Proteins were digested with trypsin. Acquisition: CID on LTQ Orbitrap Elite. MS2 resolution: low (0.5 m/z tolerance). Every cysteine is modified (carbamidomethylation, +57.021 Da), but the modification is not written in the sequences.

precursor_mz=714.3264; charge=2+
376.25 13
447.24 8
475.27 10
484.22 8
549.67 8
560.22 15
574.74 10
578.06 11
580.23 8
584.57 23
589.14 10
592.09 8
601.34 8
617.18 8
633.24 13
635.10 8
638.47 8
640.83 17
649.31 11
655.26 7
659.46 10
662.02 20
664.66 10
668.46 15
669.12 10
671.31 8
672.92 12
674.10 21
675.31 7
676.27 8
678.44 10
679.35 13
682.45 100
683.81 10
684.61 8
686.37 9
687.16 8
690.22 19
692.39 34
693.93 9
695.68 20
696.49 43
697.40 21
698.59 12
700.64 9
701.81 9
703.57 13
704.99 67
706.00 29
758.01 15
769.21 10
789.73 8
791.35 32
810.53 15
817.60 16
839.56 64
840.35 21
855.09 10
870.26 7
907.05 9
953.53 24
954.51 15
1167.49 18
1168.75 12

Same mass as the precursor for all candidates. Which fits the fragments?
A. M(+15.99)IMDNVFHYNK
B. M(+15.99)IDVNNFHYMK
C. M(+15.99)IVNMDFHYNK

Answer: B

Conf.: 99%
Fragment matches: b_3+ at 376.25; a_4+ at 447.24; b_4+ at 475.27; y_9++ at 584.57; b_6-NH3+ at 686.37; b_6+ at 703.57; precursor-H2O++ at 704.99; y_6+ at 839.56; y_7+ at 953.53; y_7+ isotope at 954.51; y_9+ at 1167.49